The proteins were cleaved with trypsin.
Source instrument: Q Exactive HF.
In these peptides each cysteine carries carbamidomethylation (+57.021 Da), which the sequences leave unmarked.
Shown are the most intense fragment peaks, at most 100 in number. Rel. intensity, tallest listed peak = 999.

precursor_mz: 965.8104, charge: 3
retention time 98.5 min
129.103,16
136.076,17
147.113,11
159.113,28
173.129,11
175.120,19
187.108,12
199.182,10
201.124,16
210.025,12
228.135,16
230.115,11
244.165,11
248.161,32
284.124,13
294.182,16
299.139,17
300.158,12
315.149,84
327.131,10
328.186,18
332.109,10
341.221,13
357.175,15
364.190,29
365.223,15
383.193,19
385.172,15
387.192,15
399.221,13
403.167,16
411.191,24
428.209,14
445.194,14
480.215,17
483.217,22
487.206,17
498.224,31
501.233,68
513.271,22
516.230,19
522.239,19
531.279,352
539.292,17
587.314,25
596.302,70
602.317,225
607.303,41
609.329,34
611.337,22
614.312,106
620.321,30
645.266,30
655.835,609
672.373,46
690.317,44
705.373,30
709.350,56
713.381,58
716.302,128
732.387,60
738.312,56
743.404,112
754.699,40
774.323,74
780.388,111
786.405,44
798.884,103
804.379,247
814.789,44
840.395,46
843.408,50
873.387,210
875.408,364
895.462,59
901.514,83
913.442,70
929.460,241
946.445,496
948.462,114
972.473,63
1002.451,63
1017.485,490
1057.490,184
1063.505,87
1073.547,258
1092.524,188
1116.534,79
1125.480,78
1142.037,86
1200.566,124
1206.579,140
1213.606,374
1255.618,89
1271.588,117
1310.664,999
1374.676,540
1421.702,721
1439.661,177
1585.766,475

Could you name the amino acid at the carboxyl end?
Lysine, written K.

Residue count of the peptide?
Residues: 28.

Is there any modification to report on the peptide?
The answer is no.

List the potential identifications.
{"SVQADIVVEEEKEEPPVAAASDAPGETK": "99%"}

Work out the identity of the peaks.
y(1) = 147.113, y(2) = 248.161, y(5) = 531.279, y(6) = 602.317, y(8) = 804.379, y(9) = 875.408, y(10) = 946.445, y(11) = 1017.485, y(12) = 1116.534, y(13) = 1213.606, y(13)^2 = 607.303, y(14) = 1310.664, y(14)^2 = 655.835, y(18)^2 = 913.442, y(24)^2 = 1255.618, b(2) = 187.108, b(5) = 501.233, b(6) = 614.312, b(7) = 713.381, b(14) = 1585.766, y(1)-H2O = 129.103, y(5)-H2O = 513.271, y(15)-H2O = 1421.702, y(17)-NH3^2 = 840.395, b(5)-H2O = 483.217, b(6)-H2O = 596.302, b(13)-NH3 = 1439.661, a(2) = 159.113, int(VQ) = 228.135, int(AAS) = 230.115, int(DAP) = 284.124, int(PPV) = 294.182, int(ADI) = 300.158, int(DIV) = 328.186, int(PGET) = 385.172, int(VEEE) = 487.206, int(EEEK) = 516.230

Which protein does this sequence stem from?
Cytoplasmic dynein intermediate chain (BN1205_028160, A0A125YWW5, Toxoplasma gondii), residues 166 to 193.